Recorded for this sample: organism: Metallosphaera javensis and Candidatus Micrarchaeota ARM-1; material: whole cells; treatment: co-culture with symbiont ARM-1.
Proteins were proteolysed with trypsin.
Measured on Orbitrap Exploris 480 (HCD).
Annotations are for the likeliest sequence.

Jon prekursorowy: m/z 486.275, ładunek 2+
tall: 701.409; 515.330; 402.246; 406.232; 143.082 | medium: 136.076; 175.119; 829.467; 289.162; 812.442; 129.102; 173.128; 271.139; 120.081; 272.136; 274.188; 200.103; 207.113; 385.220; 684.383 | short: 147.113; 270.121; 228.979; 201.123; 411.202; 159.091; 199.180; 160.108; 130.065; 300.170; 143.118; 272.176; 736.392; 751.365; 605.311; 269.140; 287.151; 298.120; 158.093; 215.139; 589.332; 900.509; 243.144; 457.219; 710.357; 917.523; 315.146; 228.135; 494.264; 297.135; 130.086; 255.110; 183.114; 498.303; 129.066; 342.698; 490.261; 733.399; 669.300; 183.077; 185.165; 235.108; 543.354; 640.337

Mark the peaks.
b2 at 143.082 | y1-NH3 at 158.093 | immonium W at 159.091 | y1 at 175.119 | int AQ at 200.103 | int LN at 228.135 | a3 at 243.144 | b3 at 271.139 | y2-NH3 at 272.136 | int WL-CO at 272.176 | int QW-CO at 287.151 | y2 at 289.162 | int WL at 300.170 | int QW at 315.146 | y5-NH3++ at 342.698 | y3-NH3 at 385.220 | y3 at 402.246 | b4 at 457.219 | y4-NH3 at 498.303 | y4 at 515.330 | y5-NH3 at 684.383 | y5 at 701.409 | y6-NH3 at 812.442 | y6 at 829.467 | y7 at 900.509

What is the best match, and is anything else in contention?
AAQWLLNR [85%] or AAQWLINR [10%]

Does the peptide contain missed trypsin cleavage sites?
Zero missed sites.

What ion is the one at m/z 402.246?
The m/z 402.246 peak is y3, meaning the last 3 residues (LNR), charge 1+.

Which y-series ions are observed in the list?
y1, y2, y3, y4, y5, y6 and y7.